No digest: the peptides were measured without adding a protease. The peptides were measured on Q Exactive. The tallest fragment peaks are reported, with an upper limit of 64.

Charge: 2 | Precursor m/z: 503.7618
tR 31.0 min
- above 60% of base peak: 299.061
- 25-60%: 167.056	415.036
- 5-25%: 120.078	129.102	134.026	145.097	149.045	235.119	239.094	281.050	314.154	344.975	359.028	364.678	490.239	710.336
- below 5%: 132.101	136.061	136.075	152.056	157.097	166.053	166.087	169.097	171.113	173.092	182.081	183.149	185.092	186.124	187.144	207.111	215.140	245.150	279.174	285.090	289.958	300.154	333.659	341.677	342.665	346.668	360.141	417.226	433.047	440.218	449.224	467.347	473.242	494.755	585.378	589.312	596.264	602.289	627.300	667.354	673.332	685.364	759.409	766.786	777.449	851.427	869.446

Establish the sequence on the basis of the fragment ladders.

Precursor m/z 503.7618, charge 2+, neutral mass 1005.509 Da.

Starting from water plus a proton (19.018), the y series reads from the C-terminus:
y1 166.087: +147.069 = F
y2 279.174: +113.087 = L/I
y? 685.364: +406.190 = an open gap
y? 869.446: +184.082 = a gap consistent with P + S
From the final y ion to the full peptide (MH+): 137.07 = H

b ladder as read from the N-terminus, with a proton (1.007) as the base:
b2 235.119: +234.112 = a gap consistent with A + Y, or F + S, or H + P
b? 490.239: +255.120 = an open gap
b? 627.300: +137.061 = H
Beyond the last b ion, up to the whole peptide (MH+, less water): 361.21 = an open gap

The complement of y 869.446 lies 97.04 from b 235.119: P
The complement of y 685.364 lies 87.04 from b 235.119: S
The complement of y 685.364 lies 168.08 from b 490.239: a gap consistent with A + P
The complement of y 279.174 lies 101.05 from b 627.300: T

From these steps alone: HPS<gap 168.08>HTLF. Read L as L or I.

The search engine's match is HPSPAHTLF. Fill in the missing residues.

PA weighs 168.090, for the gap of 168.08.
The whole peptide comes to 1005.503 Da, against 1005.509 measured.

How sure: 99%
Interpreted peaks: 120.078 is F immonium; 166.087 is y1; 235.119 is b2; 279.174 is y2; 314.154 is b6++; 364.678 is b7++; 490.239 is b5; 494.755 is p-H2O++; 627.300 is b6; 667.354 is y6-H2O; 685.364 is y6; 710.336 is b7-H2O; 851.427 is y8-H2O; 869.446 is y8